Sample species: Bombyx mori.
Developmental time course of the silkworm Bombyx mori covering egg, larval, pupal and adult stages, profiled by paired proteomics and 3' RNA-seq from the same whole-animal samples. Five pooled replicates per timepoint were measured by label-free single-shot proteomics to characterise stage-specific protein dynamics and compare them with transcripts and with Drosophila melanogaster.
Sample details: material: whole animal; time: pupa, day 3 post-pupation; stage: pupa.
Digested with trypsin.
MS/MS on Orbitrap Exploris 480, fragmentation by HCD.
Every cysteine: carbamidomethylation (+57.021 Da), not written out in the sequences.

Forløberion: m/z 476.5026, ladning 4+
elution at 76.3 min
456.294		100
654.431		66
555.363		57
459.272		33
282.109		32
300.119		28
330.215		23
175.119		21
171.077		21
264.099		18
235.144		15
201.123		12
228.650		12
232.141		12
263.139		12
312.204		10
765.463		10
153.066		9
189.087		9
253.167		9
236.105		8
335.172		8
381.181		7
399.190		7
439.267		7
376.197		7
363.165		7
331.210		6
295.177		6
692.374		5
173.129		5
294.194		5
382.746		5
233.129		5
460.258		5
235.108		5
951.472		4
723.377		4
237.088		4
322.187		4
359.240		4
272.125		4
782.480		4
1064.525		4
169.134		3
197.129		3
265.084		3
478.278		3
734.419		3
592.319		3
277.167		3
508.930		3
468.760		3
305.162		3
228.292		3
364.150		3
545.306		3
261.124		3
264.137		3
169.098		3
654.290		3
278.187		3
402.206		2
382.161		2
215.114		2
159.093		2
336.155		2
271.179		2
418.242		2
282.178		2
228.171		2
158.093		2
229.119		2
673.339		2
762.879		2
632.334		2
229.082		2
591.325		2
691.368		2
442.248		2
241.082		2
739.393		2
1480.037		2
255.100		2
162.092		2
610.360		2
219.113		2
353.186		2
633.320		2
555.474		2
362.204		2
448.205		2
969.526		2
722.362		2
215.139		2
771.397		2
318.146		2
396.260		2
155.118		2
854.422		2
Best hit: VYVPVKEHPDFNFVGR
How sure: 90%
Monoisotopic mass: 1901.9788 Da
Precursor error: +1.3 ppm
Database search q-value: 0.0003
Neutral mass: 1901.981 Da
Stretches of unproven order: V1-Y2, P4-V5, K6-H8
Peak labels: 158.09 [y1-NH3], 175.12 [y1], 215.11 [y2-NH3], 232.14 [y2], 235.14 [a2], 263.14 [b2], 331.21 [y3], 362.20 [b3], 478.28 [y4], 592.32 [y5], 673.34 [y11^2+], 722.36 [y6-NH3], 739.39 [y6], 762.88 [y13-NH3^2+], 771.40 [y13^2+], 854.42 [y7], 951.47 [y8]